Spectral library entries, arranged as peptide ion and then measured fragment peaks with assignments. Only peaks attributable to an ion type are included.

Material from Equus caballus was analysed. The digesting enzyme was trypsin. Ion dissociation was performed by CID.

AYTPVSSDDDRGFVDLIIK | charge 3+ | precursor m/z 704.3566
	70.0642 : 40 immonium P
	71.0684 : 8 immonium P isotope
	72.0807 : 4 immonium V
	74.0599 : 11 y1++
	84.0801 : 11 immonium K-NH3
	86.0957 : 28 immonium L/I
	136.0755 : 24 immonium Y
	147.1115 : 10 y1+
	207.1130 : 96 a2+
	235.1076 : 74 b2+
	260.1960 : 26 y2+
	336.1543 : 77 b3+
	486.3579 : 8 y4+
	588.3367 : 17 y10++
	592.6451 : 33 y16+++
	698.3580 : 53 p-H2O+++
	698.6892 : 100 p-NH3+++
	746.8784 : 16 y13++
	790.3945 : 10 y14++
	790.8965 : 17 y14++ isotope
	804.3425 : 11 b15-H2O++
	839.9330 : 10 y15++
	888.4582 : 90 y16++
	938.9835 : 36 y17++
	1579.7992 : 9 y14+
Posterior probability: 0.99

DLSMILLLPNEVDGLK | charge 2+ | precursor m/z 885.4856
	60.0443 : 8 immonium S
	72.0804 : 4 immonium V
	86.0958 : 5 immonium L/I
	104.0541 : 4 immonium M
	147.1119 : 9 y1+
	201.1234 : 4 a2+
	219.0786 : 7 int(SM)
	229.1175 : 10 b2+
	260.1954 : 3 y2+
	298.1387 : 12 b3-H2O+
	314.1498 : 3 int(LSM-H2O)
	316.1469 : 19 b3+
	317.2151 : 3 y3+
	332.1590 : 3 int(LSM)
	429.1761 : 31 b4-H2O+
	432.2415 : 14 y4+
	445.2438 : 4 int(LSMI)
	447.1864 : 31 b4+
	532.2755 : 5 a5+
	540.3134 : 6 y10-H2O++
	542.2693 : 11 b5-H2O+
	560.2726 : 34 b5+
	612.2552 : 3 int(PNEVDG)
	645.3621 : 5 a6+
	655.3418 : 12 b6-H2O+
	673.3547 : 34 b6+
	768.4273 : 10 b7-H2O+
	786.4395 : 45 b7+
	853.4404 : 4 y8-H2O+
	871.4481 : 100 y8+
	881.5045 : 7 b8-H2O+
	899.5239 : 16 b8+
	966.5129 : 5 y9-H2O+
	978.5576 : 5 b9-H2O+
	984.5312 : 46 y9+
	1097.6132 : 28 y10+
	1210.6925 : 22 y11+
	1323.7900 : 10 y12+
	1541.8584 : 2 y14+
Posterior probability: 0.99